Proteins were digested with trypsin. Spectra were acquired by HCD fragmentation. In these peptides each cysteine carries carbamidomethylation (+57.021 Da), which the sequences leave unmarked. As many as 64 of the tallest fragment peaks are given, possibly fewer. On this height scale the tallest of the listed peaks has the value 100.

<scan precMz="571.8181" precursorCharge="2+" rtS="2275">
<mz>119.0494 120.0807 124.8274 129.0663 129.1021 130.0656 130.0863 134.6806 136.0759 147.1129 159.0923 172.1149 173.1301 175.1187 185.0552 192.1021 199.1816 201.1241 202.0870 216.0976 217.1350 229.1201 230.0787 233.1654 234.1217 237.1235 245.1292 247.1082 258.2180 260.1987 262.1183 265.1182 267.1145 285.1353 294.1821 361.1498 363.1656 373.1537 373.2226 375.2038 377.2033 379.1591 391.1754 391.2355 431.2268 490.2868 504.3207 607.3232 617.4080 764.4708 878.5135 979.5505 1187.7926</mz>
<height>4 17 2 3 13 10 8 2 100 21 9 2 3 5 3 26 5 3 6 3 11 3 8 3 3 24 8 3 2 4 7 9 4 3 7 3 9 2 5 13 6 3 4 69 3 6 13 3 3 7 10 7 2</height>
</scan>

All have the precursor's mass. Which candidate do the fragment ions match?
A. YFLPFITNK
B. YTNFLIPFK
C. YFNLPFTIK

The peptide is YTNFLIPFK (B). Matched b and y ions: 3 for A, 11 for B and 4 for C.

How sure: 0.99
Assigned peaks:
120.0807  Imm-F
129.1021  y1-H2O
130.0863  y1-NH3
136.0759  Imm-Y
147.1129  y1
216.0976  internal TN
217.1350  internal PF-CO
234.1217  internal NF-CO
237.1235  a2
245.1292  internal PF
247.1082  b2-H2O
262.1183  internal NF
265.1182  b2
294.1821  y2
361.1498  b3-H2O
363.1656  internal TNF
373.2226  y3-H2O
375.2038  internal NFL
379.1591  b3
391.2355  y3
490.2868  y8++
504.3207  y4
617.4080  y5
764.4708  y6
878.5135  y7
979.5505  y8